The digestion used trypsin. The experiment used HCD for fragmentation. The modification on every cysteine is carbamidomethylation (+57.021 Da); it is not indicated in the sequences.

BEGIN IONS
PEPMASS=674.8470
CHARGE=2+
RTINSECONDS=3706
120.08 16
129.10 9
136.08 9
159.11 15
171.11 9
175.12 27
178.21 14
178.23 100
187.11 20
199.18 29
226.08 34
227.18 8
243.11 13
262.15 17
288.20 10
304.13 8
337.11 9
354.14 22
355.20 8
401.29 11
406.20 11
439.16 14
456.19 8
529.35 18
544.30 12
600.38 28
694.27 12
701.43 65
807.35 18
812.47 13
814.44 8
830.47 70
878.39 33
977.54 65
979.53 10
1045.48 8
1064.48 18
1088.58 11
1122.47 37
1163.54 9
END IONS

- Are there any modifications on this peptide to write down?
  No.

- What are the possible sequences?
  ENQFETAQIIR - 99%

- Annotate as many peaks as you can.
  830.47 [y7]; 701.43 [y6]; 977.54 [y8]; 226.08 [b2-18]; 199.18 [internal II-28]; 600.38 [y5]; 175.12 [y1]; 354.14 [b3-18]; 529.35 [y4]; 120.08 [Imm-F]; 243.11 [internal NQ]; 812.47 [y7-18]; 544.30 [y9-18^2+]; 1088.58 [y9-17]; 401.29 [y3]; 288.20 [y2]; 227.18 [internal II]

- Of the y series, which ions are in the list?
  y1, y2, y3, y4, y5, y6, y7 and y8.

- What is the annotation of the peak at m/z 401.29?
  Peak at m/z 401.29, assigned y3: the last 3 residues (IIR), charge 1+.